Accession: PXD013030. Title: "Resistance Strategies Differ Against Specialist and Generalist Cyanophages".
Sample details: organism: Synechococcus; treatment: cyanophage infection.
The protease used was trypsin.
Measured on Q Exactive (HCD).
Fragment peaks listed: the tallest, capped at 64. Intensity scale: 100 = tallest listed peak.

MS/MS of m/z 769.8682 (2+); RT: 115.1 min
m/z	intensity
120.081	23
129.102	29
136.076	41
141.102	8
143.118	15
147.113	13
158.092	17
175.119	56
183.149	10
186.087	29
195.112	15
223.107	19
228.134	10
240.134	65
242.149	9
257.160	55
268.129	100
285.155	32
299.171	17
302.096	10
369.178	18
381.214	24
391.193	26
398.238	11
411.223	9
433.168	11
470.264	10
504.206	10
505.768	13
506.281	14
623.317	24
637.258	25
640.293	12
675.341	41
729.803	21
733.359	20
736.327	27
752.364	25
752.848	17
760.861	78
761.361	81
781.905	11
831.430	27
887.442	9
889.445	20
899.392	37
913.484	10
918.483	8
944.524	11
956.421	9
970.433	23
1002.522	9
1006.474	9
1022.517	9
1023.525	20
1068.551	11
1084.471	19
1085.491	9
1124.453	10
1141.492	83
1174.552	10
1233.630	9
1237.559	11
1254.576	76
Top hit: (cam)-QVLGNAYVMDSER
Assignment confidence: fair
Measured neutral mass: 1537.722 Da
Assigned peaks: 175.119 y1, 391.193 y3, 637.258 y5, 736.327 y6, 899.392 y7, 970.433 y8, 1084.471 y9, 1141.492 y10, 1254.576 y11, 186.087 b1, 285.155 b2, 398.238 b3, 1237.559 y11-17, 268.129 b2-17, 381.214 b3-17, 623.317 b6-17, 158.092 a1, 257.160 a2, 760.861 precursor-18^2, 136.076 imm Y, 761.361 precursor-18^2 isotope